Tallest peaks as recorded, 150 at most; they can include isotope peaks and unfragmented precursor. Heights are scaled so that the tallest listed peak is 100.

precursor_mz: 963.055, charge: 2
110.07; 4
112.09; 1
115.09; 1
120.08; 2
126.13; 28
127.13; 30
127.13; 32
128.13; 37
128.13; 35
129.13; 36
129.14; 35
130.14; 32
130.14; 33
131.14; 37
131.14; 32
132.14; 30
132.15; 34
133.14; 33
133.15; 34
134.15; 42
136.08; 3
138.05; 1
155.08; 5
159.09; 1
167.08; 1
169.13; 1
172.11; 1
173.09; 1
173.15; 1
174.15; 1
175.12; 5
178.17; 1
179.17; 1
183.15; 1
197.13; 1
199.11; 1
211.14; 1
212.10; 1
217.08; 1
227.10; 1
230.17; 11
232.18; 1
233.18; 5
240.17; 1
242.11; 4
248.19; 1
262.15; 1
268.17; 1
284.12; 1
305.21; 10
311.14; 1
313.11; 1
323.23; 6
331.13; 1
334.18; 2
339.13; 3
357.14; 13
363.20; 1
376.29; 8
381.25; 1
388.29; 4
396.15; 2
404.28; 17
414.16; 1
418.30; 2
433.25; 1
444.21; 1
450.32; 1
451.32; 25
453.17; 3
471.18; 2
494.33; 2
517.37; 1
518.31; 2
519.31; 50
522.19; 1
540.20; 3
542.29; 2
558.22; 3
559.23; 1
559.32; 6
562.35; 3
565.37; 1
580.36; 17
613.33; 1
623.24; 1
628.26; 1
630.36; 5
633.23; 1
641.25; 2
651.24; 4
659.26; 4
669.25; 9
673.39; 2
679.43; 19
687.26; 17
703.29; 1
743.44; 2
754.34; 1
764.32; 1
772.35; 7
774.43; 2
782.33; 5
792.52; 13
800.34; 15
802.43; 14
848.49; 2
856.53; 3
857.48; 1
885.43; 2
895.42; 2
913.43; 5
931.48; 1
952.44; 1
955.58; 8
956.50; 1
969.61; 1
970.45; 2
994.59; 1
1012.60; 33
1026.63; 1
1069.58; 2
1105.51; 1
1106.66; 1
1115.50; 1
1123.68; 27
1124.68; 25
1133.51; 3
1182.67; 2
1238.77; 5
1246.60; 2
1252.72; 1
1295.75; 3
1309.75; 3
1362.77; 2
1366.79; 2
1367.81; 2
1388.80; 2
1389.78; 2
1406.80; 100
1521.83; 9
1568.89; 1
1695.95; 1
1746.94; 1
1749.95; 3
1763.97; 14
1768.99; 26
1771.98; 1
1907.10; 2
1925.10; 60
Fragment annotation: y1 +R (175.12); y2 +S (262.15); y3 +T (363.20); y5 +PV (559.32); y6 +A (630.36); y7 +I (743.44); y8 +L (856.53); y9 +L (969.61); y10 +G (1026.63); y11 +P (1123.68); y12 +E (1252.72); y13 +G (1309.75); y14 +P (1406.80); y15 +D (1521.83); b1 +[TMTpro]-V (404.28); b2 +D (519.31); b4 +PG (673.39); b5 +E (802.43); b7 +PG (956.50); b8 +L (1069.58); b9 +L (1182.67); b10 +I (1295.75); b11 +A (1366.79); y5-NH3 (542.29); y6-NH3 (613.33); y11-NH3 (1106.66); y14-H2O (1388.80); y14-NH3 (1389.78); a1 (376.29); a5 (774.43); parent (1925.10); internal PGL (268.17); internal PGE (284.12); internal PGLL (381.25); internal PGLLI (494.33); internal PGLLIA (565.37); Imm-R-NH3 (112.09); tag ion (305.21); reporter ion (126.13); reporter ion (127.13); reporter ion (127.13); reporter ion (128.13); reporter ion (128.13); reporter ion (129.13); reporter ion (129.14); reporter ion (130.14); reporter ion (130.14); reporter ion (131.14); reporter ion (131.14); reporter ion (132.14); reporter ion (132.15); reporter ion (133.14); reporter ion (133.15); reporter ion (134.15); y11 13C (1124.68)
Proposed peptide: [TMTpro]-VDPGEPGLLIAPVTSR
How sure: 99%
Formula: C80[13C]7H146N20[15N]2O26; Share of listed intensity explained: 71%; Bond coverage: 14 of 15; Observed mass: 1924.095 Da

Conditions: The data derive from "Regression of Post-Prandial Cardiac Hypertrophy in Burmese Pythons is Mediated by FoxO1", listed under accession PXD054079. In terms of species, the sample is from Python bivittatus. The sample: material: heart ventricle tissue; mixed: pooled feeding timepoints (TMT multiplex). The peptides come from proteins digested with trypsin. Acquisition instrument: Q Exactive HF-X. These are deconvoluted peaks, so an ion of higher charge, the precursor included, can appear at its 1+ m/z.